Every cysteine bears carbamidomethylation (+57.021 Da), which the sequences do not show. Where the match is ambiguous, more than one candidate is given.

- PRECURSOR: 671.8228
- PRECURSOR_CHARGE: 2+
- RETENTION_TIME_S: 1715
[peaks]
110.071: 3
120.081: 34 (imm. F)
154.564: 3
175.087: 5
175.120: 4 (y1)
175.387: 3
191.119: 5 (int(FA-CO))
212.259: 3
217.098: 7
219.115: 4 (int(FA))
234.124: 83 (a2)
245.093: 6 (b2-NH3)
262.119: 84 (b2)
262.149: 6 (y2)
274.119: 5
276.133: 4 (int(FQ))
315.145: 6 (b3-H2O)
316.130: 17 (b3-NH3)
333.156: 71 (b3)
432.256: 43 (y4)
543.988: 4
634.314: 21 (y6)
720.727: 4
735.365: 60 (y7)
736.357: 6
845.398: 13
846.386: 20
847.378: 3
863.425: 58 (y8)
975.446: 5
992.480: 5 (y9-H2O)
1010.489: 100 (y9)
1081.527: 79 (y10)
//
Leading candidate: NFAFQTSDGISR
Est. probability: 0.99
PTMs: none | Formula: C58H87N17O20 | Calculated mass: 1341.6313 Da | Precursor mass error: -0.2 ppm | Explained intensity: 89% | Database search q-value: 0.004 | Organism: Periplaneta americana | Stretches of unproven order: N1-F2, S7-D8, G9-I10

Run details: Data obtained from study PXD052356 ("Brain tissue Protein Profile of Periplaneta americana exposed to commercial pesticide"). The sample was obtained from Periplaneta americana. The protease here was trypsin. Fragmentation was carried out by HCD, with Q Exactive as the instrument.